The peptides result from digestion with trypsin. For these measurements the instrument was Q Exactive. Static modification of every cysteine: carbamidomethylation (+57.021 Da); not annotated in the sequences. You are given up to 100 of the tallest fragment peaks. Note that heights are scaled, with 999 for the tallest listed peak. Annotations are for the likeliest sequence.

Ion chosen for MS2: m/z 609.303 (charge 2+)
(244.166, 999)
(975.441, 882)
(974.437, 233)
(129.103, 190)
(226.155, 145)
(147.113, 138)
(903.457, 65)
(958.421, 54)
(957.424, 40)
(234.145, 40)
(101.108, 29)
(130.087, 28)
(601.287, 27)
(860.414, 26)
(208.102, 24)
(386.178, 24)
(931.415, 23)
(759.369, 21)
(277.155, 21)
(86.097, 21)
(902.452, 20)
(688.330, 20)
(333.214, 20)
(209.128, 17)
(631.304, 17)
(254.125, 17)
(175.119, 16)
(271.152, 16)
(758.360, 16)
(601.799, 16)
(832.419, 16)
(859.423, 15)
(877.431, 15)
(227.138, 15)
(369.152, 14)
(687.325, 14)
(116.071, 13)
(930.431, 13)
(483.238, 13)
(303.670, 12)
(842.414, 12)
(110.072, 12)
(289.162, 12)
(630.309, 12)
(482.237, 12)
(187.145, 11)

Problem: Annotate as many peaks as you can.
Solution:
147.11: y1 +K
244.17: y2 +P
832.42: y8
271.15: b2 +NR
386.18: b3 +D
630.31: b5 +LM
687.33: b6 +G
758.36: b7 +A
974.44: b9 +TD
129.10: y1-H2O
130.09: y1-NH3
226.16: y2-H2O
227.14: y2-NH3
930.43: y9-NH3
254.13: b2-NH3
369.15: b3-NH3
482.24: b4-NH3
957.42: b9-NH3
86.10: L/I immonium
101.11: K immonium

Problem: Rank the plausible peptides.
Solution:
1. NRDLMGATDPK	0.99